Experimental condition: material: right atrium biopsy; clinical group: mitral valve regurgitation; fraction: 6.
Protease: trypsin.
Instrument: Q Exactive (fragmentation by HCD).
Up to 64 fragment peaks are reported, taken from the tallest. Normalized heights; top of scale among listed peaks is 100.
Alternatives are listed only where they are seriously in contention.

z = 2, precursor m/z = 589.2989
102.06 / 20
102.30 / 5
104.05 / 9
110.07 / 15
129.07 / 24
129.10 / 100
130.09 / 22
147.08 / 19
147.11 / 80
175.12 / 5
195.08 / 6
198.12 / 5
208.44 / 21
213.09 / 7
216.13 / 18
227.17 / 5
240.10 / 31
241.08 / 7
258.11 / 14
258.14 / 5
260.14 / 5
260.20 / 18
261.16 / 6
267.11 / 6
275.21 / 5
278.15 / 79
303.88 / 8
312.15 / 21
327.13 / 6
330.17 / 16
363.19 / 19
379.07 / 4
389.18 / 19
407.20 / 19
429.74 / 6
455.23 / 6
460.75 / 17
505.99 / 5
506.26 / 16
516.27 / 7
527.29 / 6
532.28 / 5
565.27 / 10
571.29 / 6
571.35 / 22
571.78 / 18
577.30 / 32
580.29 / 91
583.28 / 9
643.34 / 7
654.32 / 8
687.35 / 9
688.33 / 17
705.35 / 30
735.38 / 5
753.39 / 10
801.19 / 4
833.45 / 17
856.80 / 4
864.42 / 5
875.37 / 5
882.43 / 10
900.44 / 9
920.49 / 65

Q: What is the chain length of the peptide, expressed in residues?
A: 10 residues long.

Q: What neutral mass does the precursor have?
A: 1176.583 Da, i.e. (m/z − 1.00728) × 2.

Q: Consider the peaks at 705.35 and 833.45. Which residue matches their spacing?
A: They sit 128.10 apart, and that matches lysine (K) (residue mass 128.09).

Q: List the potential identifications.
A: EQSKQAVEMK (0.99)

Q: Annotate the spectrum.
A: a1+ = 102.06, immonium M = 104.05, y1-H2O+ = 129.10, y1-NH3+ = 130.09, y1+ = 147.11, internal SK-H2O = 198.12, internal SK = 216.13, b2-H2O+ = 240.10, b2-NH3+ = 241.08, b2+ = 258.11, y2-H2O+ = 260.14, y2+ = 278.15, b3-H2O+ = 327.13, y3-H2O+ = 389.18, y3+ = 407.20, b4-H2O+ = 455.23, y8++ = 460.75, y4+ = 506.26, y9-NH3++ = 516.27, y5+ = 577.30, prec-H2O++ = 580.29, b5-H2O+ = 583.28, b6-H2O+ = 654.32, y6-H2O+ = 687.35, y6-NH3+ = 688.33, y6+ = 705.35, b7-H2O+ = 753.39, y7+ = 833.45, b8-H2O+ = 882.43, b8+ = 900.44, y8+ = 920.49

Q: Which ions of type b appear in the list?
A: b2 and b8.